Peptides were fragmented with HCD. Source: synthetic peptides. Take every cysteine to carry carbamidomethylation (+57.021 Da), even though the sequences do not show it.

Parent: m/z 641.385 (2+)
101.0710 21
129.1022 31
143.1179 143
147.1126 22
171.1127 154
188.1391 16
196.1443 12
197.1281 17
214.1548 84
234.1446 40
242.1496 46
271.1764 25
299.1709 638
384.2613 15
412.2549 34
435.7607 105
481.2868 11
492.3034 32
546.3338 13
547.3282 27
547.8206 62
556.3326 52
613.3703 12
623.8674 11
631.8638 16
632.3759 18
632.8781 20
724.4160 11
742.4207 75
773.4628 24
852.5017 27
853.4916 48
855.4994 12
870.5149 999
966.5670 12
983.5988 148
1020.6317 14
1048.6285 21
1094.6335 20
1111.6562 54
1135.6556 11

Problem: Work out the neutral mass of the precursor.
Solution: 1280.755 Da, the result of (m/z minus 1.00728) times 2.

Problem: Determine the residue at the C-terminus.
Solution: K (lysine).

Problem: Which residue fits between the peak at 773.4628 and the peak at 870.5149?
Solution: The step is 97.0521; proline (P) has residue mass 97.0528 and matches it.

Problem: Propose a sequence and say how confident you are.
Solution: GIQIPNLRGVSK (prob. 99%)

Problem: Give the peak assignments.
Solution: 101.0710 (imm Q), 129.1022 (y1-H2O+), 143.1179 (a2+), 147.1126 (y1+), 171.1127 (b2+), 214.1548 (int IQ-CO), 234.1446 (y2+), 242.1496 (int IQ), 271.1764 (a3+), 299.1709 (b3+), 384.2613 (a4+), 412.2549 (b4+), 435.7607 (y8++), 481.2868 (int PNLR), 492.3034 (y9++), 546.3338 (y5+), 547.3282 (y10-H2O++), 547.8206 (y10-NH3++), 556.3326 (y10++), 632.3759 (precursor-H2O++), 632.8781 (precursor-NH3++), 773.4628 (y7+), 852.5017 (y8-H2O+), 853.4916 (y8-NH3+), 870.5149 (y8+), 966.5670 (y9-NH3+), 983.5988 (y9+), 1020.6317 (a10+), 1048.6285 (b10+), 1094.6335 (y10-NH3+), 1111.6562 (y10+), 1135.6556 (b11+)

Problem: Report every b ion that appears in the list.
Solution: b2, b3, b4, b10 and b11.

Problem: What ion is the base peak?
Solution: m/z 870.5149 = y8+; the last 8 residues (PNLRGVSK), charge 1+.

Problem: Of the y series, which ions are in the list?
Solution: y1, y2, y5, y7, y8, y9 and y10.